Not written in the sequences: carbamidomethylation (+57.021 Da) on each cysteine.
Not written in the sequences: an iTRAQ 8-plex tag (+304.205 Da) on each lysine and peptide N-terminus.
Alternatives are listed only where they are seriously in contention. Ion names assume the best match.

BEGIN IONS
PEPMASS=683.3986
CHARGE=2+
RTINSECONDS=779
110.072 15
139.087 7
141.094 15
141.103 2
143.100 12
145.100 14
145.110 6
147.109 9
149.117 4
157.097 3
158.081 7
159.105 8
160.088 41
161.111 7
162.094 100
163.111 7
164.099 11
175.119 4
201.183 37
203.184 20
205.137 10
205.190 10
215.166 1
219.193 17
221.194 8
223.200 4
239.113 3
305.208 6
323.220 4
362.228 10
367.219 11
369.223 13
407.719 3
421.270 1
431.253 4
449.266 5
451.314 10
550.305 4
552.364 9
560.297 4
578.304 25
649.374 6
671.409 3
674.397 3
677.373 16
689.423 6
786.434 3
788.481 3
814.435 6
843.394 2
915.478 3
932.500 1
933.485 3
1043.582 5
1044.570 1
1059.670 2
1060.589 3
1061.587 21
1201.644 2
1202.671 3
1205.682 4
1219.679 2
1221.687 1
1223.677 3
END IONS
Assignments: 578.304: b3; 677.373: b4; 110.072: imm H; 451.314: y1; 362.228: b1; 552.364: y2; 305.208: tag ion; 689.423: y3; 649.374: a4; 814.435: b5; 449.266: b2; 550.305: a3; 431.253: b2-H2O; 560.297: b3-H2O; 786.434: a5; 915.478: b6; 788.481: y4; 674.397: p-H2O++; 671.409: y3-H2O; 407.719: b5++; 421.270: a2
Assignment: GSEVHTK
How sure: 99%
Alternatives: none
Elemental formula: C45[13C]14H100N16[15N]2O18
Calculated mass: 1364.7873 Da
Mass error: -3.4 ppm
Explained intensity: 24%
Protein: Desmin (DES, P17661)
Organism: Homo sapiens
Precursor neutral mass: 1364.783 Da

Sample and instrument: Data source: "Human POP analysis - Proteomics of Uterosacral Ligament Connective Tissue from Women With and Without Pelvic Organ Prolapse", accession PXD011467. Material from Homo sapiens was analysed. Experimental condition: material: uterosacral ligament connective tissue. Digestion of the proteins employed trypsin. Instrument = Q Exactive.